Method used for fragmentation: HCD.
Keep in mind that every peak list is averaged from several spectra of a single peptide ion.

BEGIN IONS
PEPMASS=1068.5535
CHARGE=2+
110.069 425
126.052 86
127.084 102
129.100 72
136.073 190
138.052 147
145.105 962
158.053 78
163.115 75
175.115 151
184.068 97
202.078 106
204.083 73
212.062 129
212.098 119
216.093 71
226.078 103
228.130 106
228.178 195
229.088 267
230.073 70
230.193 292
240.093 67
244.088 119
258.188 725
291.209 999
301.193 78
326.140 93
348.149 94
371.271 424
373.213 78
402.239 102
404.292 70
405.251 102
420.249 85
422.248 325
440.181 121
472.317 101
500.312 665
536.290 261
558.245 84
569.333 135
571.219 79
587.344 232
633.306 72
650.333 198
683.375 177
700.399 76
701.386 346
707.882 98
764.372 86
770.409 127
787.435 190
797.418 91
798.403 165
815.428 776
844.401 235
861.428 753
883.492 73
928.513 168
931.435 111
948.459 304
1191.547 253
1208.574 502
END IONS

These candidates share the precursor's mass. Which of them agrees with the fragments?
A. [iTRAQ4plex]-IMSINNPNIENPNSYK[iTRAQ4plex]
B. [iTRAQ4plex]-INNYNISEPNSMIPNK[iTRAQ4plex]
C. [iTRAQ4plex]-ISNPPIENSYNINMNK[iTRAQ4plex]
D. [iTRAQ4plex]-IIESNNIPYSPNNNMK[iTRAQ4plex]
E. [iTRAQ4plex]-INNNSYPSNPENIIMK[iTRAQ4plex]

Option D. Count the b and y ions that match: 2 for A, 3 for B, 5 for C, 15 for D and 3 for E.

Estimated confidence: 0.99
Annotated peaks:
imm Y: 136.073
tag ion: 145.105
int. SN-H2O: 184.068
int. SN: 202.078
int. PN: 212.098
int. NI: 228.130
int. NN: 229.088
a1: 230.193
b1: 258.188
y1: 291.209
int. PNN: 326.140
int. PYS: 348.149
b2: 371.271
y2: 422.248
int. PNNN: 440.181
a3: 472.317
b3: 500.312
y3: 536.290
b4-H2O: 569.333
int. PNNNM: 571.219
b4: 587.344
y4-NH3: 633.306
y4: 650.333
b5-H2O: 683.375
b5: 701.386
y5: 764.372
a6: 787.435
b6-H2O: 797.418
b6-NH3: 798.403
b6: 815.428
y6-NH3: 844.401
y6: 861.428
b7: 928.513
y7-NH3: 931.435
y7: 948.459
y9-NH3: 1191.547
y9: 1208.574